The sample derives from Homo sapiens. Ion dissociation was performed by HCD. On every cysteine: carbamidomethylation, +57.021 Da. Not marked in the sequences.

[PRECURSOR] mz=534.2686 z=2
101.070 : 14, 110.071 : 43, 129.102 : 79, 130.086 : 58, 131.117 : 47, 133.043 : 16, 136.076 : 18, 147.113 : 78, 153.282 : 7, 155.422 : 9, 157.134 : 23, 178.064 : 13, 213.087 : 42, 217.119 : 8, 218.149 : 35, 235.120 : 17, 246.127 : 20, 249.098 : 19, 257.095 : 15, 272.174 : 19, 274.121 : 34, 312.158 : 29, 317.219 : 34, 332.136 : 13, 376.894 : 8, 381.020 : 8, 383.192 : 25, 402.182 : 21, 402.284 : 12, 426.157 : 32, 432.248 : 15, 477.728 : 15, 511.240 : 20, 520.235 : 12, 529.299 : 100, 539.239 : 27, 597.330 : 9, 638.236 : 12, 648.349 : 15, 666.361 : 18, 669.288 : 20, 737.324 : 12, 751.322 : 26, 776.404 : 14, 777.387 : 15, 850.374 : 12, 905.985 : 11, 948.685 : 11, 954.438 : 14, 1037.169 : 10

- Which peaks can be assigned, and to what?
  529.299 (y5); 129.102 (y1-H2O); 147.113 (y1); 130.086 (y1-NH3); 110.071 (Imm-H); 213.087 (PD internal); 218.149 (y2); 274.121 (b2); 317.219 (y3); 426.157 (CQH internal); 312.158 (PDV internal); 539.239 (b4); 751.322 (b6); 383.192 (PDVA internal); 402.182 (b3); 246.127 (a2); 666.361 (y6); 235.120 (HP internal); 133.043 (Imm-C(cam)); 648.349 (y6-H2O); 477.728 (y8 2+); 777.387 (y7-NH3); 432.248 (y4); 954.438 (y8); 776.404 (y7-H2O); 101.070 (Imm-Q); 850.374 (b7)

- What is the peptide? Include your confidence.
  LCQHPDVAK [99%]

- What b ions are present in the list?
  b2, b3, b4, b6 and b7.

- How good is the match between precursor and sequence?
  The expected m/z is 534.2688, making the error -0.3 ppm.

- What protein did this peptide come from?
  4-trimethylaminobutyraldehyde dehydrogenase (ALDH9A1, P49189), residues 219 to 227.

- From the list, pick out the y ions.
  y1, y2, y3, y4, y5, y6 and y8.